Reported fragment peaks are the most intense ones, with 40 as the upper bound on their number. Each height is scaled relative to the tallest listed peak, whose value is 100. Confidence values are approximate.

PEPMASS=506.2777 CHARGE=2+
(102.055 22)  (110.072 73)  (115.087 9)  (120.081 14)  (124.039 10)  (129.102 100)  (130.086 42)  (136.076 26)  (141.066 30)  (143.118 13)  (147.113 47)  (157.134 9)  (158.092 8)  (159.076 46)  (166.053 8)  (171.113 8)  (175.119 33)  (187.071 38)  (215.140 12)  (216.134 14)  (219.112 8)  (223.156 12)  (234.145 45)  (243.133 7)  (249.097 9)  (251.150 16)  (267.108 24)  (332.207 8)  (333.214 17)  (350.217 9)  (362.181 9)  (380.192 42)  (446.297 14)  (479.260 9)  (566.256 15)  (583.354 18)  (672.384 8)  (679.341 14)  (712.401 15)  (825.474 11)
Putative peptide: GEIEHIVSK (0.99)
Modifications: none
Molecular formula: C44H74N12O15
Mass error: +1.2 ppm
Explained intensity: 78%
Protein: ATP-dependent Clp protease ATP-binding subunit ClpA (clpA, A0ABR4RFD2)
Position in protein: 439-447
Species: Bordetella bronchiseptica
Stretches of unproven order: G1-E2
Assigned peaks: [(102.06, "imm(E)"), (110.07, "imm(H)"), (129.10, "y1-H2O"), (130.09, "y1-NH3"), (147.11, "y1"), (159.08, "a2"), (187.07, "b2"), (215.14, "y4-NH3^2+"), (216.13, "y2-H2O"), (223.16, "HI-CO internal"), (234.15, "y2"), (243.13, "EI internal"), (249.10, "EH-H2O internal"), (251.15, "HI internal"), (267.11, "EH internal"), (333.21, "y3"), (350.22, "HIV internal"), (362.18, "IEH-H2O internal"), (380.19, "IEH internal"), (446.30, "y4"), (479.26, "EHIV internal"), (566.26, "b5"), (583.35, "y5"), (679.34, "b6"), (712.40, "y6"), (825.47, "y7")]

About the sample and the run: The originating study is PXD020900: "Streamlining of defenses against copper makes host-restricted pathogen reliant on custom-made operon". The sample derives from Bordetella bronchiseptica. The sample: material: cells; medium: Stainer-Scholte medium. Proteolysis: trypsin. Data acquired on Q Exactive.